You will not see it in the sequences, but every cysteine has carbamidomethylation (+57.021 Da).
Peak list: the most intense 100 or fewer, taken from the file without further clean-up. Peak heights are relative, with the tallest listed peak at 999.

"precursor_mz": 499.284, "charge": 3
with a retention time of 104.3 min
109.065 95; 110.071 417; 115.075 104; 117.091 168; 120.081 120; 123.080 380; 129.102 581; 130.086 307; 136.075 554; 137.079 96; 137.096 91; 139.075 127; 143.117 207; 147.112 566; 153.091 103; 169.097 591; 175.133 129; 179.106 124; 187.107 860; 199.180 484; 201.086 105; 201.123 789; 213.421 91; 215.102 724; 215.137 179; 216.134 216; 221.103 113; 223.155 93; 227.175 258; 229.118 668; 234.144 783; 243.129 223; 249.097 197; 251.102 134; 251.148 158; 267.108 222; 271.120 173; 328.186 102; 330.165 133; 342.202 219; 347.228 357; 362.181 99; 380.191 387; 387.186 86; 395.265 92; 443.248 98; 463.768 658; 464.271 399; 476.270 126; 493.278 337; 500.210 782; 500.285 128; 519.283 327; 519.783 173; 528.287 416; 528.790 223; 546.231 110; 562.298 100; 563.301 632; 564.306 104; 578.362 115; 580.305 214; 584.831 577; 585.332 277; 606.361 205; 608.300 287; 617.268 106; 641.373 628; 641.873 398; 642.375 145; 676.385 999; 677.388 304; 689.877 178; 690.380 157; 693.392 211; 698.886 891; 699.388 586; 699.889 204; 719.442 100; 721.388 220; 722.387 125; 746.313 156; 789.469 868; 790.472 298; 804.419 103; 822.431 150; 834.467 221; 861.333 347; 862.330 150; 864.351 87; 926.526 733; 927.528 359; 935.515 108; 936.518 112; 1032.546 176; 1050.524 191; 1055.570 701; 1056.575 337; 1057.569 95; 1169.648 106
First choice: VDLIEHLLSELSK
Match confidence: 99%
Theoretical neutral mass: 1494.8294 Da
Explained intensity: 71%
Source protein: Cullin-associated NEDD8-dissociated protein 1 (CAND1, Q86VP6)
Residues: 212-224
Precursor neutral mass: 1494.830 Da
Order not shown by the fragments: none
Marked peaks:
y2-NH3²⁺ 109.065
immonium H 110.071
y1-H2O 129.102
y1-NH3 130.086
y1 147.112
a2 187.107
int(LI-CO) 199.180
int(LS) 201.123
b2 215.102
y2-H2O 216.134
int(HL-CO) 223.155
int(LI) 227.175
int(DL) 229.118
y2 234.144
int(EH-H2O) 249.097
int(HL) 251.148
int(EH) 267.108
b3 328.186
int(LSE) 330.165
int(DLI) 342.202
y3 347.228
int(IEH-H2O) 362.181
int(IEH) 380.191
int(LLSE) 443.248
y8²⁺ 463.768
y8²⁺ iso1 464.271
y4 476.270
prec-H2O³⁺ 493.278
y9-H2O²⁺ 519.283
y9-H2O²⁺ iso1 519.783
y9²⁺ 528.287
y9²⁺ iso1 528.790
y5 563.301
y5 iso1 564.306
y10²⁺ 584.831
y10²⁺ iso1 585.332
y11²⁺ 641.373
y11²⁺ iso1 641.873
y11²⁺ iso2 642.375
y6 676.385
y6 iso1 677.388
y12-H2O²⁺ 689.877
y12-H2O²⁺ iso1 690.380
y12²⁺ 698.886
y12²⁺ iso1 699.388
y12²⁺ iso2 699.889
y7 789.469
y7 iso1 790.472
y8 926.526
y8 iso1 927.528
y9 1055.570
y9 iso1 1056.575
y9 iso2 1057.569

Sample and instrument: Sample origin: Homo sapiens. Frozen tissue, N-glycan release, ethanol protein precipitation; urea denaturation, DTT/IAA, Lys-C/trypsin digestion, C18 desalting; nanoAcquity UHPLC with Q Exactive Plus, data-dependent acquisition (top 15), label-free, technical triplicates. Experimental condition: material: lung tissue; clinical group: adjacent non-malignant lung tissue; method: nanoLC-MS/MS, Q Exactive Plus, data-dependent, label-free. Precursor fragmentation: HCD.